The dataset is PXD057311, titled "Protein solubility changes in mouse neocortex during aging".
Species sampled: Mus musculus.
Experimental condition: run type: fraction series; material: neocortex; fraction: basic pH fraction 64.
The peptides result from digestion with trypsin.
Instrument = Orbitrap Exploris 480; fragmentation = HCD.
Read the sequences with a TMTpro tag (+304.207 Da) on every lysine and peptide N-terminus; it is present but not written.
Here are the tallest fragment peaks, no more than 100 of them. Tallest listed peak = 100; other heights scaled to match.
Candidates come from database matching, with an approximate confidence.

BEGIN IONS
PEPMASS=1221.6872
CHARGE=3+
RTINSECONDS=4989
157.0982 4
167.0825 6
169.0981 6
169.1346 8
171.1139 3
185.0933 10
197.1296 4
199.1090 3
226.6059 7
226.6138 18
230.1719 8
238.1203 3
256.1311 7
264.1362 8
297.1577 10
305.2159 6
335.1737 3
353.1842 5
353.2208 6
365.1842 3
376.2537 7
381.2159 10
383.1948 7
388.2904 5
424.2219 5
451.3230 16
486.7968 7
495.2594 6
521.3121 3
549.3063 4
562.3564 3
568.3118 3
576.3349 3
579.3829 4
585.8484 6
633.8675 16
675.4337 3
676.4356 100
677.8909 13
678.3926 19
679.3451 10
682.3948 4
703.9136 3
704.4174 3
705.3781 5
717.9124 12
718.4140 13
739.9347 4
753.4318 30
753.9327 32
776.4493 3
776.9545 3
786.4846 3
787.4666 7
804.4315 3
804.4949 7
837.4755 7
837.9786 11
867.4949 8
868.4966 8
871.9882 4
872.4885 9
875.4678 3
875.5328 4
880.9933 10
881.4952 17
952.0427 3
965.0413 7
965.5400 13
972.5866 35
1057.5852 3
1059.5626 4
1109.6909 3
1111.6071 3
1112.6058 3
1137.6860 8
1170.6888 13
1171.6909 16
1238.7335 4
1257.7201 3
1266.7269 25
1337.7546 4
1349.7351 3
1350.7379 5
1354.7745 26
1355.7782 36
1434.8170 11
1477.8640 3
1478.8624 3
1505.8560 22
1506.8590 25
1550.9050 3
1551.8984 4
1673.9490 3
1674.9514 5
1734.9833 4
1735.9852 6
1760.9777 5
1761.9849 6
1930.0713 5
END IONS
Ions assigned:
451.3230: y1 +K
579.3829: y2 +Q
676.4356: y3 +P
804.4949: y4 +Q
875.5328: y5 +A
972.5866: y6 +P
486.7968: y6++
1170.6888: y8 +PT
585.8484: y8++
1257.7201: y9 +S
1354.7745: y10 +P
677.8909: y10++
1550.9050: y12 +PV
1734.9833: y14 +PS
952.0427: y16++ +PA
376.2537: b1 +A
576.3349: b3 +AE
705.3781: b4 +E
1137.6860: b5 +K
1266.7269: b6 +E
633.8675: b6++
682.3948: b7++ +P
1434.8170: b8 +A
717.9124: b8++
1505.8560: b9 +A
753.4318: b9++
1673.9490: b11 +PA
837.4755: b11++
1760.9777: b12 +S
880.9933: b12++
965.0413: b14++ +PA
562.3564: y2-NH3
786.4846: y4-H2O
787.4666: y4-NH3
1337.7546: y10-NH3
718.4140: y11-H2O++
871.9882: b12-H2O++
872.4885: b12-NH3++
1109.6909: a5
1238.7335: a6
1477.8640: a9
157.0982: SP-CO internal
167.0825: SP-H2O internal
169.0981: PA internal
169.1346: PV-CO internal
171.1139: PT-CO internal
185.0933: SP internal
197.1296: PV internal
199.1090: PT internal
238.1203: PAS-H2O internal
256.1311: PAS internal
297.1577: PAQ internal
353.1842: PASP internal
381.2159: PSPV internal
383.1948: PSPT internal
424.2219: PASPA internal
495.2594: PTPAQ internal
549.3063: PAPSPV internal
305.2159: intact tag
678.3926: y10++ 13C
753.9327: b9++ 13C
837.9786: b11++ 13C
881.4952: b12++ 13C
965.5400: b14++ 13C
1171.6909: y8 13C
1355.7782: y10 13C
1478.8624: a9 13C
1506.8590: b9 13C
1551.8984: y12 13C
1674.9514: b11 13C
1735.9852: y14 13C
1761.9849: b12 13C
Match: AAEEKEPAAPASPAPSPVPSPTPAQPQK
Estimated confidence: 0.99
Formula: C145[13C]21H267N35[15N]6O50
Calculated monoisotopic mass: 3662.0137 Da
Intensity explained: 85%
Backbone bonds with an ion: 21 of 27
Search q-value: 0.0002
Protein match: MAP7 domain-containing protein 1 (Map7d1, A2AJI0)
Position in protein: 533-560
Organism: Mus musculus
Stretches of unproven order: A2-E3, P10-A11, P13-A14, P15-S16, P17-V18, P21-T22